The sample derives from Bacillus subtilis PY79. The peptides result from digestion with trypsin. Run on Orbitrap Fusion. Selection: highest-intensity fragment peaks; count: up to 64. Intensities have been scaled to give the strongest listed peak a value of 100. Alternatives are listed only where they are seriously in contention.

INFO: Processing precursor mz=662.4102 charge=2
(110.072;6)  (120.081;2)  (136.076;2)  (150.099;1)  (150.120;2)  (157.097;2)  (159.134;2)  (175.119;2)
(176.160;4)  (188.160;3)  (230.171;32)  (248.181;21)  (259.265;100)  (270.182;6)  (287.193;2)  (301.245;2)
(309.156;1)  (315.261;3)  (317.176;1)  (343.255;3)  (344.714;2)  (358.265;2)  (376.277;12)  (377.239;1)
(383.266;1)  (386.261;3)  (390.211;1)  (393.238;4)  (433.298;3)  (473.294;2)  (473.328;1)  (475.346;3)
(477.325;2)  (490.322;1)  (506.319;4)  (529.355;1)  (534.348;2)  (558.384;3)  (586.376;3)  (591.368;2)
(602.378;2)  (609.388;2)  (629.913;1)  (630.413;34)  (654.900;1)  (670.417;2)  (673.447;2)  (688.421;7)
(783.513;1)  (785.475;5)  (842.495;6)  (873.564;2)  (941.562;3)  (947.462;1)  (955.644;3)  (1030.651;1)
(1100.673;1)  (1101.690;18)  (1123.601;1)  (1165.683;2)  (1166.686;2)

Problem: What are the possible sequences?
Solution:
1. GVLLVGPPGTGK[TMT6plex]	99%

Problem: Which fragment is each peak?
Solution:
mz,ion
157.097,b2
230.171,cleaved tag
270.182,b3
358.265,y1-H2O
376.277,y1
383.266,b4
393.238,y6^2
433.298,y2
534.348,y3
591.368,y4
688.421,y5
785.475,y6
842.495,y7
941.562,y8

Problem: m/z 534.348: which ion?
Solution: The peak at m/z 534.348 is y3: the last 3 residues (TGK), charge 1+.